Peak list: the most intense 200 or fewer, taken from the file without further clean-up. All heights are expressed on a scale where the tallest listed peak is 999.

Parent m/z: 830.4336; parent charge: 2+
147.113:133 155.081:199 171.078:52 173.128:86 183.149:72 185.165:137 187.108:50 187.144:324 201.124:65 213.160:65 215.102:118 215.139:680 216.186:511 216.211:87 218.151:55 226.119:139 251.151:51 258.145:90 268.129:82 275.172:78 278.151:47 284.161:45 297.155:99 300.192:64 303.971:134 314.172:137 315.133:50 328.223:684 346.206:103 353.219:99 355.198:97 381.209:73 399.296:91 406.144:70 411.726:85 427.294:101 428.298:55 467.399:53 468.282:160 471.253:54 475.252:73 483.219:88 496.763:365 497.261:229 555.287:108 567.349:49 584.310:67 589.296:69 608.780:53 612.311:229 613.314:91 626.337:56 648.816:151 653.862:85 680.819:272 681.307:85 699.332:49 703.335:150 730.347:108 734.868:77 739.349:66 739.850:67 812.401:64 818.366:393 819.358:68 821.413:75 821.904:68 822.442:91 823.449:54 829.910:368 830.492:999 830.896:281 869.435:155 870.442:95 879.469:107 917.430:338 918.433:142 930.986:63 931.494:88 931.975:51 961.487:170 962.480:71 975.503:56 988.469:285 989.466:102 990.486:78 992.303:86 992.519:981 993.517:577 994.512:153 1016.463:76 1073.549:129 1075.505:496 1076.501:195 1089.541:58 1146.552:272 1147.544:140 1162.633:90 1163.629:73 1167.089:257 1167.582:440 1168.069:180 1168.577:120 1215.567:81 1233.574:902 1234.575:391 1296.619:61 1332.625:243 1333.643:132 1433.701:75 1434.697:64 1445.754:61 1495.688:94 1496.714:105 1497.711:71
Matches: {"TLLVSASAVDNNEAQK": "99%"}
PTMs: none; Formula: C69H118N20O27; Matched intensity: 39%; Bond coverage: 14 of 15; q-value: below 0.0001; Protein: RNA-binding protein 26 (RBM26, A0A3Q1MNU7); Position in protein: 720-735; Protein's organism: Bos taurus; Observed mass: 1658.853 Da; Residues whose order the peaks leave open: T1-L2
What each peak is: 147.11 = y1 | 185.17 = LV-CO internal | 187.11 = VS internal | 187.14 = a2 | 213.16 = LV internal | 215.10 = VD internal | 215.14 = b2 | 258.15 = y2-NH3 | 275.17 = y2 | 300.19 = LVS internal | 315.13 = NEA internal | 328.22 = b3 | 346.21 = y3 | 399.30 = a4 | 427.29 = b4 | 428.30 = b4 isotope | 475.25 = y4 | 567.35 = b6-H2O | 589.30 = y5 | 608.78 = y12-NH3^2 | 703.34 = y6 | 818.37 = y7 | 821.41 = prec-H2O^2 | 917.43 = y8 | 918.43 = y8 isotope | 988.47 = y9 | 989.47 = y9 isotope | 1075.51 = y10 | 1076.50 = y10 isotope | 1146.55 = y11 | 1215.57 = y12-H2O | 1233.57 = y12 | 1234.58 = y12 isotope | 1332.63 = y13 | 1496.71 = b15-NH3 | 1497.71 = b15-NH3 isotope

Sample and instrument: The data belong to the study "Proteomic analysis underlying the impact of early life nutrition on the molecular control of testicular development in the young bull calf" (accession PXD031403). organism=Bos taurus. Sample details: material: testes parenchyma. The proteins had been digested by trypsin. Instrument and fragmentation method: Q Exactive, HCD.